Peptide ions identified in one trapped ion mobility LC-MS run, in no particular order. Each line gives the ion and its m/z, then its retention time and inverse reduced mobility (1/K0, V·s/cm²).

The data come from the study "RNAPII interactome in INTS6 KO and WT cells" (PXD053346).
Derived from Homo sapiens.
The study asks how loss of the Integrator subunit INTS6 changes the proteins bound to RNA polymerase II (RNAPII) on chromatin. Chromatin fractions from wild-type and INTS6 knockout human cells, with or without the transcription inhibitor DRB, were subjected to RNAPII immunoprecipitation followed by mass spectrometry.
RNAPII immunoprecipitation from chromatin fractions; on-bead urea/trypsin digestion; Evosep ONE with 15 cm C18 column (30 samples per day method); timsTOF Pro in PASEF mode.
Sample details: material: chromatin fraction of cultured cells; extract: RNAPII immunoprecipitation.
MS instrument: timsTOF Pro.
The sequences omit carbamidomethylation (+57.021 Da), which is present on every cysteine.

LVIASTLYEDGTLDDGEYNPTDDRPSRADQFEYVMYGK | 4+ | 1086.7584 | 34.8 min | 0.959
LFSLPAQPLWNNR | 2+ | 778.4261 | 36.7 min | 0.999
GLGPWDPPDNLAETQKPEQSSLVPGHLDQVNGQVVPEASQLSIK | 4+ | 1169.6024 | 34.4 min | 0.993
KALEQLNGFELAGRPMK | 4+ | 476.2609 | 23.5 min | 0.789
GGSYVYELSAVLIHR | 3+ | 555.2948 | 36.5 min | 0.854
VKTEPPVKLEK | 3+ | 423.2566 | 10.7 min | 0.777
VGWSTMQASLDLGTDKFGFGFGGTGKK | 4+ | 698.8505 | 36.4 min | 0.952
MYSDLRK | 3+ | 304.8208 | 8.6 min | 0.640
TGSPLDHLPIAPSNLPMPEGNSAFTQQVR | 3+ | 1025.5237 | 36.7 min | 1.022
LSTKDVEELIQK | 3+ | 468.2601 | 27.4 min | 0.766
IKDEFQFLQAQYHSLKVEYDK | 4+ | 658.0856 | 29.9 min | 0.870
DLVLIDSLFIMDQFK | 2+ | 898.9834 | 43.0 min | 1.164
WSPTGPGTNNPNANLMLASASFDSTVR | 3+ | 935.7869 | 35.4 min | 1.089
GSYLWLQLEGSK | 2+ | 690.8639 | 34.1 min | 0.967
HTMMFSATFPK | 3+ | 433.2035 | 24.3 min | 0.746
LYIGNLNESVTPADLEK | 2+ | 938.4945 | 31.5 min | 1.136
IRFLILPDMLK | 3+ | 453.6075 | 38.9 min | 0.788
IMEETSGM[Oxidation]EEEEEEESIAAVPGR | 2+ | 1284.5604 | 24.0 min | 1.244
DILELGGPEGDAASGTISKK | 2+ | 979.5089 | 25.1 min | 1.126
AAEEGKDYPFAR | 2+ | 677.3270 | 14.2 min | 0.933
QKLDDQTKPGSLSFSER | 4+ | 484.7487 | 15.5 min | 0.809
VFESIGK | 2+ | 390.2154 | 14.8 min | 0.749
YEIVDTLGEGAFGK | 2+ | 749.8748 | 31.3 min | 0.986
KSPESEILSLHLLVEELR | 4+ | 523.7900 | 39.5 min | 0.776
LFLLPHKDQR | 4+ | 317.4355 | 18.1 min | 0.680
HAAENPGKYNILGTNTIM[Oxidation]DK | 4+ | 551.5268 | 18.3 min | 0.870
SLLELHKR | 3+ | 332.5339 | 12.1 min | 0.672
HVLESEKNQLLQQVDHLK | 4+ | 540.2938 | 23.6 min | 0.835
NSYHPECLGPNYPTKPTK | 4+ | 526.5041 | 14.0 min | 0.824
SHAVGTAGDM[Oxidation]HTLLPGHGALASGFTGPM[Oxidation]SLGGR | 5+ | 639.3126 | 24.0 min | 0.953
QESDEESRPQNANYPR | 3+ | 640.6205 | 9.0 min | 0.829
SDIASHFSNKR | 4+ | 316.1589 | 9.7 min | 0.660
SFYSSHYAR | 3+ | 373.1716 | 11.8 min | 0.726
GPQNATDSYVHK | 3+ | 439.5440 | 9.0 min | 0.726
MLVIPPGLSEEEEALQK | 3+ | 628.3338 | 35.8 min | 0.830
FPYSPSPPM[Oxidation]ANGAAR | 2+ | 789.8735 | 19.8 min | 1.007
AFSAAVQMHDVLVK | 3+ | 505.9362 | 25.3 min | 0.818
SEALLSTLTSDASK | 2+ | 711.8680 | 28.8 min | 0.972
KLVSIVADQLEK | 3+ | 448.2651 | 23.3 min | 0.722
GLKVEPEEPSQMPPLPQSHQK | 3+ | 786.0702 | 19.8 min | 0.914
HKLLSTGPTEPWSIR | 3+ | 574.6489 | 21.6 min | 0.844
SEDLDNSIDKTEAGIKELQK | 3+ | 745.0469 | 24.6 min | 0.983
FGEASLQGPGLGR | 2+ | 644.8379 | 22.2 min | 0.944
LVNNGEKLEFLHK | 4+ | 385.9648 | 18.1 min | 0.714
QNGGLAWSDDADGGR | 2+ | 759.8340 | 18.7 min | 0.955
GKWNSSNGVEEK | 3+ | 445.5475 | 7.8 min | 0.700
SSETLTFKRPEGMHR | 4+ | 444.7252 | 13.1 min | 0.736